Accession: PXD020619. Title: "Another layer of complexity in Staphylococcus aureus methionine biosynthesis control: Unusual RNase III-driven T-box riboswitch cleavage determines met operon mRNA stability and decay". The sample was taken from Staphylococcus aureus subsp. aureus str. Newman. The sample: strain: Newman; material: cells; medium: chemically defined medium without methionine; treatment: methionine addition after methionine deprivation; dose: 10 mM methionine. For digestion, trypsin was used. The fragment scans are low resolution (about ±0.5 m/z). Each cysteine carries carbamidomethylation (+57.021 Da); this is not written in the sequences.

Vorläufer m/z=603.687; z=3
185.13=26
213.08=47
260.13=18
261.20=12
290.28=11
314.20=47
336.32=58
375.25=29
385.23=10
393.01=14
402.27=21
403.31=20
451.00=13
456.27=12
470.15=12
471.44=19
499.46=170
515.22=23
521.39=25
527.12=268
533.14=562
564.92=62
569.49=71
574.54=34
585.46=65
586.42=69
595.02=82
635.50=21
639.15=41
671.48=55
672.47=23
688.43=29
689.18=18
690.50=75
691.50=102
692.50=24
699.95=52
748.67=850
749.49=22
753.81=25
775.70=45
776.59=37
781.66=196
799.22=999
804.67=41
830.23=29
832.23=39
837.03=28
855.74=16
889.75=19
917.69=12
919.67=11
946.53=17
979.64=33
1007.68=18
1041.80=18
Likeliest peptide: VITPELN[Deamidated]GSILPGITRK
Confidence: 90%
Elemental formula: C81H141N21O25
Matched intensity: 69%
Bonds covered: 7 of 16
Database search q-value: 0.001
Organism: Staphylococcus aureus
Precursor neutral mass: 1808.039 Da
Ions assigned:
a2+: 185.13
b2+: 213.08
b3+: 314.20
y6++: 336.32
y14+++ or y4-H2O+: 499.46
y10++: 521.39
y15-H2O+++: 527.12
y15+++: 533.14
y5+: 574.54
y6+: 671.48
y6+ isotope: 672.47
y13++: 699.95
y14++: 748.67
y15++: 799.22
b16++: 832.23